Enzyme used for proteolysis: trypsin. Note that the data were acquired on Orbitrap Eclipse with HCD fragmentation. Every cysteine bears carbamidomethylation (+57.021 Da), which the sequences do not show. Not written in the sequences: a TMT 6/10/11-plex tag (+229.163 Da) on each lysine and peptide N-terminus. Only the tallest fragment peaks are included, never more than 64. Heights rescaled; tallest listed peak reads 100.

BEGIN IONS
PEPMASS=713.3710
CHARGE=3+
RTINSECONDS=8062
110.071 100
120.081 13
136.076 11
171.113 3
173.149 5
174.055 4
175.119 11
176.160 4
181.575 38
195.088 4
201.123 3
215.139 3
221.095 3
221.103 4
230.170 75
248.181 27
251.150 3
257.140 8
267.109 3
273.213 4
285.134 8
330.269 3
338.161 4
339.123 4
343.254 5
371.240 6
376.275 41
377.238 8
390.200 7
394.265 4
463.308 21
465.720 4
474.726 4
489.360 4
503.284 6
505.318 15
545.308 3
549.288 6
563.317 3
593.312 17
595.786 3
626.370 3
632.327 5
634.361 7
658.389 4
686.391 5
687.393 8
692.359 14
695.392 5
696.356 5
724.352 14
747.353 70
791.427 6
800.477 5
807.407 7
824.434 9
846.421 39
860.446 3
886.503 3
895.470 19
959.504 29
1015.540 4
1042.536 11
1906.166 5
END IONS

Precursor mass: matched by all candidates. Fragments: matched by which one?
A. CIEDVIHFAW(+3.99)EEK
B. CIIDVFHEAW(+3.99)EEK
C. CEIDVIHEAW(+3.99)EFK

A fits best.

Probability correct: 0.90
Matched peaks: 110.071 imm H, 230.170 cleaved tag, 747.353 b4, 376.275 y1, 846.421 b5, 959.504 b6, 895.470 y5, 505.318 y2, 120.081 imm F, 1042.536 y6, 824.434 y4, 285.134 HF internal, 257.140 HF-CO internal, 390.200 b1, 807.407 y4-NH3, 634.361 y3, 503.284 b2, 632.327 b3, 251.150 IH internal